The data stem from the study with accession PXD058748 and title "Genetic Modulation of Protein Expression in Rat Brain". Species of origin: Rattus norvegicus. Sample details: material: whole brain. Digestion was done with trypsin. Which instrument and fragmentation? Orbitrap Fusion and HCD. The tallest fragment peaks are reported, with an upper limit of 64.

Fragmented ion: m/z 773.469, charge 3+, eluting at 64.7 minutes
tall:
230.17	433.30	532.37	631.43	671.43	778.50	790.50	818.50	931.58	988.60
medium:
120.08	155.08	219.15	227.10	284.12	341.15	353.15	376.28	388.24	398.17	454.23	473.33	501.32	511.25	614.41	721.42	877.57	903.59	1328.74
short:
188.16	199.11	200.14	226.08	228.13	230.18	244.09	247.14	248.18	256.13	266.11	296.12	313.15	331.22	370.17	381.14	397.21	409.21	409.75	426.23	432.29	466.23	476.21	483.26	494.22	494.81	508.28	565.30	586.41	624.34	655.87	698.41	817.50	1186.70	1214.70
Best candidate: (tmt)-TGLLGFIGPENLVFVVGK(tmt) (0.99)
Share of listed intensity explained: 87%; Cleavages seen: 16 of 17; Residues whose order the peaks leave open: P9-E10
Assigned peaks: 818.50 (b6+), 433.30 (y2+), 931.58 (b7+), 532.37 (y3+), 671.43 (b5+), 988.60 (b8+), 778.50 (y5+), 790.50 (a6+), 230.17 (whole tag), 631.43 (y4+), 501.32 (b3+), 614.41 (b4+), 341.15 (internal PEN), 398.17 (internal GPEN), 120.08 (imm F), 376.28 (y1+), 227.10 (internal PE), 284.12 (internal GPE), 219.15 (internal VF-CO), 877.57 (y6+), 473.33 (a3+), 903.59 (a7+), 1328.74 (b11+), 388.24 (b2+), 454.23 (internal PENL), 155.08 (internal GP), 247.14 (internal VF), 1214.70 (b10+), 199.11 (internal PE-CO), 586.41 (a4+), 331.22 (b1+), 228.13 (internal NL), 200.14 (internal NL-CO), 226.08 (internal EN-H2O), 266.11 (internal GPE-H2O), 244.09 (internal EN), 397.21 (internal IGPE), 1186.70 (a10+)